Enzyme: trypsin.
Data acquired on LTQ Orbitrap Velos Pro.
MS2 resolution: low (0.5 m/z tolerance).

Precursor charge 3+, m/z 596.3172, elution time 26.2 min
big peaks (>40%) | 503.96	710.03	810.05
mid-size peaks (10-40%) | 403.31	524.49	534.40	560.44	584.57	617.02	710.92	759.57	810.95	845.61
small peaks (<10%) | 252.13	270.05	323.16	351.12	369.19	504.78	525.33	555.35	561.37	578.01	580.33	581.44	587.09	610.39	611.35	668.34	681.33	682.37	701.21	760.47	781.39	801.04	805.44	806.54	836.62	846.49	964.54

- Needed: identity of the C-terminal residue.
  The residue is arginine (R).

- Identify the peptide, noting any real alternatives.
  PATVWIAQDGSHHLVR, secure

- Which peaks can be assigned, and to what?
  b3-H2O	252.13
b3	270.05
b4-H2O	351.12
b4	369.19
y7^2	403.31
y4	524.49
y14-H2O^3	534.40
b5	555.35
y10^2	560.44
y11^2	617.02
b6	668.34
y12^2	710.03
y13^2	759.57
y7	805.44
y14^2	810.05
y15^2	845.61
b9-H2O	964.54

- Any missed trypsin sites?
  No missed cleavages.

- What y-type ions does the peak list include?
  y4, y7, y10, y11, y12, y13, y14 and y15.